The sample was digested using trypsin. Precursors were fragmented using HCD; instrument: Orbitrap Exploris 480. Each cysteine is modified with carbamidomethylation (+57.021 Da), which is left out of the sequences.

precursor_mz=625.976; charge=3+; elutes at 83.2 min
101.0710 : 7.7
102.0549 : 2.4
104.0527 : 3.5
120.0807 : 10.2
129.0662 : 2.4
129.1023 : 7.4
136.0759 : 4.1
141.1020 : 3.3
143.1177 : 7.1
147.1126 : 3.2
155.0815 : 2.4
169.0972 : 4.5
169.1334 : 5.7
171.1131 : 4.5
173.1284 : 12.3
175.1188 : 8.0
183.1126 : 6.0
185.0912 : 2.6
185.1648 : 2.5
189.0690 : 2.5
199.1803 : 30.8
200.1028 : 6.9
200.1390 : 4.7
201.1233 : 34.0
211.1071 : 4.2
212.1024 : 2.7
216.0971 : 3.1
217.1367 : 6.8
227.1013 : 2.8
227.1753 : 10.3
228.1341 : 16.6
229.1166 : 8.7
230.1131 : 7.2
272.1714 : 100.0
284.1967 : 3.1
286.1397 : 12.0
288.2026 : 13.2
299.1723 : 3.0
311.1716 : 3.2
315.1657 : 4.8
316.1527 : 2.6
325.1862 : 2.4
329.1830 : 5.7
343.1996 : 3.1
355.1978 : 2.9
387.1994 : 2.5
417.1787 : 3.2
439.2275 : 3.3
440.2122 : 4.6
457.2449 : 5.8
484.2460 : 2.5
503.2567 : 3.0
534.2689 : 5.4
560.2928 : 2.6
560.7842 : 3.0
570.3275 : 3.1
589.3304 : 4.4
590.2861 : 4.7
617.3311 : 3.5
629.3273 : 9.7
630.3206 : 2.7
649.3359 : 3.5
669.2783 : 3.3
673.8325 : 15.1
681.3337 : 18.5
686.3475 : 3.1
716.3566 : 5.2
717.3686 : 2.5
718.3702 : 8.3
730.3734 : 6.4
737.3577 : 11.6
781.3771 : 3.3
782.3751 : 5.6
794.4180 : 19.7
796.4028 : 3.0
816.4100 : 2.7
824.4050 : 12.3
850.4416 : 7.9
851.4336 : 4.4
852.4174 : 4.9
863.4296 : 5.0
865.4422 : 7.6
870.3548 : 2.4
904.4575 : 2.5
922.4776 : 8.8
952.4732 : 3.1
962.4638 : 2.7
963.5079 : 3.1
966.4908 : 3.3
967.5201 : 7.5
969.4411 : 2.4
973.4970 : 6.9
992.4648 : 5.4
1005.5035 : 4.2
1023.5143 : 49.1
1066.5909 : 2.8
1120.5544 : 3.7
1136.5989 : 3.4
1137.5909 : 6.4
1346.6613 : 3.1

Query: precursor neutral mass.
Mass (neutral) 1874.906 Da, computed as (m/z − 1.00728) × 3.

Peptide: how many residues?
16 amino acid residues.

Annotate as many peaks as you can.
y1 +R: 175.1188
y2 +I: 288.2026
y5 +PED: 629.3273
y5++: 315.1657
y6 +S: 716.3566
y7 +F: 863.4296
y8 +E: 992.4648
y9 +K: 1120.5544
y9++: 560.7842
y11 +PE: 1346.6613
y11++: 673.8325
y12++ +L: 730.3734
y14++ +GM: 824.4050
b2 +DL: 229.1166
b3 +G: 286.1397
b4 +M: 417.1787
b2-H2O: 211.1071
a2: 201.1233
int(PEK): 355.1978
Imm-E: 102.0549
Imm-M: 104.0527
Imm-F: 120.0807

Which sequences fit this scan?
DLGMLPEKEFSPEDIR - 0.99
Likely interfering peptide: LNTQLFFDPR [z=2] - b2 228.1341, y2 272.1714, b3 329.1830, y3 387.1994, y4 534.2689, b5 570.3275, y5 681.3337, y6 794.4180, y7 922.4776